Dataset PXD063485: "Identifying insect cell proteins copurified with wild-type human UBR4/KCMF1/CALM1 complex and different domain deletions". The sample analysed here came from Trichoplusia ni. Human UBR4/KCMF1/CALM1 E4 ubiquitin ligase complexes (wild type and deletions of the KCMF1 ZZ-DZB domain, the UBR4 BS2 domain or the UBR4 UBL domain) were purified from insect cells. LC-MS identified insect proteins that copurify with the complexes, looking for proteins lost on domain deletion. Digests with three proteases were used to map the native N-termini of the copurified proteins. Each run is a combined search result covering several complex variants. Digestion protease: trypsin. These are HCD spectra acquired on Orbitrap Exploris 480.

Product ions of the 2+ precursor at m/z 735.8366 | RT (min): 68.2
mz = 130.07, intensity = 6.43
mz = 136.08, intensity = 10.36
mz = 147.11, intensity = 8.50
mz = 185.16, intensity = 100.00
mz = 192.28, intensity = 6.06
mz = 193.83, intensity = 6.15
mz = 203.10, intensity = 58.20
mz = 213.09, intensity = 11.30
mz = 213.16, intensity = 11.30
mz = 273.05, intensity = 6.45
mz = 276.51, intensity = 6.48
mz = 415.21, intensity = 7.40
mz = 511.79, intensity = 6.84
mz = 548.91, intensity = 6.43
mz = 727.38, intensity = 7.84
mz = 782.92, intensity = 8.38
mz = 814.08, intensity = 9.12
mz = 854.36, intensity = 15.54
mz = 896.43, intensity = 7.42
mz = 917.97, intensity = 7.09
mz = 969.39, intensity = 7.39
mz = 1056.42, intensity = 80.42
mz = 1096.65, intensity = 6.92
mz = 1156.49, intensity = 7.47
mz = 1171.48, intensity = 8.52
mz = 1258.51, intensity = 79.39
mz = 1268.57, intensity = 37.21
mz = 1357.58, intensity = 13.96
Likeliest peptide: IVSDC(cam)FRFQDPS
Probability correct: 0.99
Elemental formula: C64H95N17O21S
Theoretical neutral mass: 1469.6609 Da
Mass error: -1.5 ppm
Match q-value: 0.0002
Order taken from the database: F6-D10, P11-S12
Peak annotations: 185.16 a2 | 203.10 y2 | 213.09 internal DP | 213.16 b2 | 415.21 b4 | 896.43 y7 | 1171.48 y9 | 1258.51 y10 | 1268.57 b10 | 1357.58 y11